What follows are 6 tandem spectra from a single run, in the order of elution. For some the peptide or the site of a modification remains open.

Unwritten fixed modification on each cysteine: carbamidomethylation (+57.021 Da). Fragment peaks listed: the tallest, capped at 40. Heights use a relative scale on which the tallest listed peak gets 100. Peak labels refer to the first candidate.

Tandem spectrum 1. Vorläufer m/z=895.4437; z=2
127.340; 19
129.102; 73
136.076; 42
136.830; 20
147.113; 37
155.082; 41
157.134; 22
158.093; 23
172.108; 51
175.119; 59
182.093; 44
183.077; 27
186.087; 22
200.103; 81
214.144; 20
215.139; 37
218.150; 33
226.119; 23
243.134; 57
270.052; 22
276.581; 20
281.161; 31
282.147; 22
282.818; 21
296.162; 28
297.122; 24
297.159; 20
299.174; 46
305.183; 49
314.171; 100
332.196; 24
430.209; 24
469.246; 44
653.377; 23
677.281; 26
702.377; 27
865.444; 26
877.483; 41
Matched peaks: y1-H2O = 129.102; immonium Y = 136.076; y1 = 147.113; a2 = 172.108; b2-H2O = 182.093; b2-NH3 = 183.077; b2 = 200.103; b3-H2O = 281.161; b3-NH3 = 282.147; b3 = 299.174; y3 = 332.196; y6 = 702.377; y7 = 865.444
Rank 1: QAVAQGPGSEYLEQGQK
Assignment confidence: fairly confident, 90%
Molecular formula: C76H120N22O28; Calculated monoisotopic mass: 1788.8642 Da; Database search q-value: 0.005

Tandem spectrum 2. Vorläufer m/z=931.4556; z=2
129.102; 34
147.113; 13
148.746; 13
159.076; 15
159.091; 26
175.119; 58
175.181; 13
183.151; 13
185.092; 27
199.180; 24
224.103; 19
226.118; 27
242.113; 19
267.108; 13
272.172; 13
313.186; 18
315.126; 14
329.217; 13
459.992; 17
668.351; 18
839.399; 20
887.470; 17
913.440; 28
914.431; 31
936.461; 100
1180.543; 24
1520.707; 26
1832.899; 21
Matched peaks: y1 = 175.119; internal PS = 185.092; a2 = 199.180; internal PSG-H2O = 224.103; internal PQ = 226.118; internal PSG = 242.113; y7 = 668.351; y10 = 839.399; y11 = 936.461; y13 = 1180.543; y17 = 1520.707
Rank 1: LLDPSGVDEPGGGPGGGPQR
Assignment confidence: fairly confident, 90%
Molecular formula: C78H124N24O29; Calculated monoisotopic mass: 1860.8966 Da; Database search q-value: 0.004

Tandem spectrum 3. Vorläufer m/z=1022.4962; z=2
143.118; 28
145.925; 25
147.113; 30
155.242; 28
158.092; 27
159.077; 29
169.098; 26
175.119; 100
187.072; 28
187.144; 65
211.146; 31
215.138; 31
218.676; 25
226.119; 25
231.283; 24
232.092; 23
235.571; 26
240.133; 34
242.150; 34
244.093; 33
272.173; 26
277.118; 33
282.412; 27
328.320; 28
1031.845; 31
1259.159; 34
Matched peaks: no ion series assigned
Rank 1: unknown

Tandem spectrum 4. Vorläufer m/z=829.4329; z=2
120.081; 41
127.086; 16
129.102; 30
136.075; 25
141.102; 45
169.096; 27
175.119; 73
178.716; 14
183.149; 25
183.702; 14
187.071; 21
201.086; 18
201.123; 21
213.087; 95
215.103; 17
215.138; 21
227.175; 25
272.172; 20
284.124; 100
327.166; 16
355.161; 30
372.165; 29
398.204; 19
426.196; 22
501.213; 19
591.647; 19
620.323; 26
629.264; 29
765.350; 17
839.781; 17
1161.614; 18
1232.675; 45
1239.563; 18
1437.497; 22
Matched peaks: a2 = 141.102; b2 = 169.096; y1 = 175.119; b3 = 284.124; a4 = 327.166; b4 = 355.161; a5 = 398.204; b5 = 426.196; y5 = 620.323; y10 = 1161.614; y11 = 1232.675
Rank 1: APDAAASLEVLSATWR
Assignment confidence: fairly confident, 90%
Molecular formula: C73H116N20O24; Calculated monoisotopic mass: 1656.8471 Da; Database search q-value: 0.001

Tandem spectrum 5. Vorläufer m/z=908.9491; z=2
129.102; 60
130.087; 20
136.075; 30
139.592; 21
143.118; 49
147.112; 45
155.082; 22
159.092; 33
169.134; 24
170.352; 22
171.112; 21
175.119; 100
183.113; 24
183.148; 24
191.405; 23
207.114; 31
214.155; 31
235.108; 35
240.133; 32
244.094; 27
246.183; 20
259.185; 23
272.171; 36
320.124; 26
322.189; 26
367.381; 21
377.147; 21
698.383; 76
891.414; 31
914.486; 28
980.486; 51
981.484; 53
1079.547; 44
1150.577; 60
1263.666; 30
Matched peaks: y1 = 175.119; b3 = 320.124; y2 = 322.189; y9 = 980.486; y9 M+1 = 981.484; y10 = 1079.547; y11 = 1150.577; y12 = 1263.666
Rank 1: GDFSFLAVTEATAGQFR
Assignment confidence: fairly confident, 90%
Molecular formula: C82H121N21O26; Calculated monoisotopic mass: 1815.8792 Da; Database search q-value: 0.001

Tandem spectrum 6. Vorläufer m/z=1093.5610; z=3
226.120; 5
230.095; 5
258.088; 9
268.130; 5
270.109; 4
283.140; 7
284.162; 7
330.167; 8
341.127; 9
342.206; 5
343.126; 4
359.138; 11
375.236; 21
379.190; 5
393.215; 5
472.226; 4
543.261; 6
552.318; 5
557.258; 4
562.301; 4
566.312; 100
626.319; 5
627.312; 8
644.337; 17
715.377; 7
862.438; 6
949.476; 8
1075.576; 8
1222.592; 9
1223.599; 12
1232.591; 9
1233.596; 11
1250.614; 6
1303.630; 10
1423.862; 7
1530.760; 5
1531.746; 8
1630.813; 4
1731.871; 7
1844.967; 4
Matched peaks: no ion series assigned
Rank 1: none found

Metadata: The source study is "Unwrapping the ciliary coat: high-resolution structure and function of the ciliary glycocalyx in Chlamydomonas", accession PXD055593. Sample from Chlamydomonas reinhardtii. The study characterises the ciliary glycocalyx of Chlamydomonas reinhardtii, whose main component is the mucin-like glycoprotein FMG1B, using cryo-EM, cryo-ET and proteomics, and compares wild type with fmg1b and fmg1a-fmg1b mutants. The runs deposited here are in-source CID LC-MS/MS analyses of isolated cilia from the wild-type strain, used to identify N-glycosites of FMG1B. Conditions of this sample: strain: M32; genotype: wild type; material: isolated cilia. Protease used: trypsin. Mass spectrometer Q Exactive HF, fragmentation HCD.